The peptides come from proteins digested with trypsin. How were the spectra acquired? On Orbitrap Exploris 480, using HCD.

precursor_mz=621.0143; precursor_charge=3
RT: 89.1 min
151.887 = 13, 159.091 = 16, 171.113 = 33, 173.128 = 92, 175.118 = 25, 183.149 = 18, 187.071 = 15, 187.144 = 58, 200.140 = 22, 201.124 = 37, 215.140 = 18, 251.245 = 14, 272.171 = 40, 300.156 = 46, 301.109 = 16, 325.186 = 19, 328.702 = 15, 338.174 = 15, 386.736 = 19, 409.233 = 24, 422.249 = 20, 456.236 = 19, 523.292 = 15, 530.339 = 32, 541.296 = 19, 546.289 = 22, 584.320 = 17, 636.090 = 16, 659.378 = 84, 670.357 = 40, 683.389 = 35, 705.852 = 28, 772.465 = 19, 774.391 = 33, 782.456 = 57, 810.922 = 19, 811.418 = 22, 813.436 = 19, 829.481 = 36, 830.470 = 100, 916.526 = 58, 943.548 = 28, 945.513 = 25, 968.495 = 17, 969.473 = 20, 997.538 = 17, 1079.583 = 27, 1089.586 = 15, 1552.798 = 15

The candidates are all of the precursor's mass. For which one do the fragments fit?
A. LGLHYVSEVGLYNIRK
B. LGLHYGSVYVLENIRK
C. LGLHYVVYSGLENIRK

It's C: LGLHYVVYSGLENIRK.

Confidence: near certain
Ion assignments:
171.113	b2
200.140	y3-17^2
300.156	GLE internal
386.736	y6^2
530.339	y4
584.320	b5
659.378	y5
683.389	b6
772.465	y6
782.456	b7
829.481	y7
916.526	y8
945.513	b8
1079.583	y9
1089.586	b10